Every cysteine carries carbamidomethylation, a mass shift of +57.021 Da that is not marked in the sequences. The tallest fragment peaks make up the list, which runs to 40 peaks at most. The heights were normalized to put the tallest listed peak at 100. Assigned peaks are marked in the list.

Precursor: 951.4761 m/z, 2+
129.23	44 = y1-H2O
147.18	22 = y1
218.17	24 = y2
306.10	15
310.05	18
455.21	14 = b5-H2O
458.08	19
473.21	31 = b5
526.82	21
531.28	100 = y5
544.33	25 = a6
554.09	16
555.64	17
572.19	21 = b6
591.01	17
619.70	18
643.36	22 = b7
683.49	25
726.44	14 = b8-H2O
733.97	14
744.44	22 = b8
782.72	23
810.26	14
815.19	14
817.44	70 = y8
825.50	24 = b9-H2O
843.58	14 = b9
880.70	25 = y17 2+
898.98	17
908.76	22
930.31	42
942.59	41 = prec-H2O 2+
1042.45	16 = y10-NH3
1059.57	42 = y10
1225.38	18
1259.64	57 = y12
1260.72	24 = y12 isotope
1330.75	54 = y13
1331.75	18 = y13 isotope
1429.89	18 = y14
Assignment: [Formyl]-GGKSDVATVELGTQPTDAK
Match probability: 65%

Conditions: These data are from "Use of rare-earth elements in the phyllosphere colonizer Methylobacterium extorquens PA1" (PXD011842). Sample organism: Methylorubrum extorquens PA1. Experimental condition: strain: PA1; material: bacterial cells. Digestion of the proteins employed trypsin. Instrument: Orbitrap Fusion (fragmentation by HCD). Fragments were measured at unit resolution, so match them within 0.5 m/z.